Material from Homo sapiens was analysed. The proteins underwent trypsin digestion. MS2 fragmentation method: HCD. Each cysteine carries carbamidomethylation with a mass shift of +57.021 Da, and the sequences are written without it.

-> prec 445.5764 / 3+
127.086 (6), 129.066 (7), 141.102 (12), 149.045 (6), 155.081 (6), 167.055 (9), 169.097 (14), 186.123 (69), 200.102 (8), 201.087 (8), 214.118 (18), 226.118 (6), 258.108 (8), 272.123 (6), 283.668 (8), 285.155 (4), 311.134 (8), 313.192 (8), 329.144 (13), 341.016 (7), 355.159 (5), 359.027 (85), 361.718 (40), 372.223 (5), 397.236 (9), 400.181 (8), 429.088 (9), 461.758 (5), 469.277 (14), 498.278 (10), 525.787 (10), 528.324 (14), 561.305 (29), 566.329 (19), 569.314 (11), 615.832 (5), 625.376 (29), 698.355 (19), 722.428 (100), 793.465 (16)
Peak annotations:
- 528.324: y_4
- 625.376: y_5
- 313.192: y_5^2
- 722.428: y_6
- 361.718: y_6^2
- 793.465: y_7
- 397.236: y_7^2
- 461.758: y_8^2
- 525.787: y_10^2
- 561.305: y_11^2
- 214.118: b_2
- 285.155: b_3
- 186.123: a_2
- 129.066: internal-AG
- 141.102: internal-AP-28
- 169.097: internal-AP
- 200.102: internal-AGA
- 201.087: internal-AE
- 226.118: internal-PQ
- 258.108: internal-GAE
- 272.123: internal-AEA
- 329.144: internal-AGAE
Leading candidate: NVAGAEAPPPQKR
Match confidence: secure
Modifications: none | Monoisotopic mass: 1333.7102 Da | Explained intensity: 65% | Backbone bonds with an ion: 7 of 12 | Protein's organism: Homo sapiens | Neutral mass: 1333.707 Da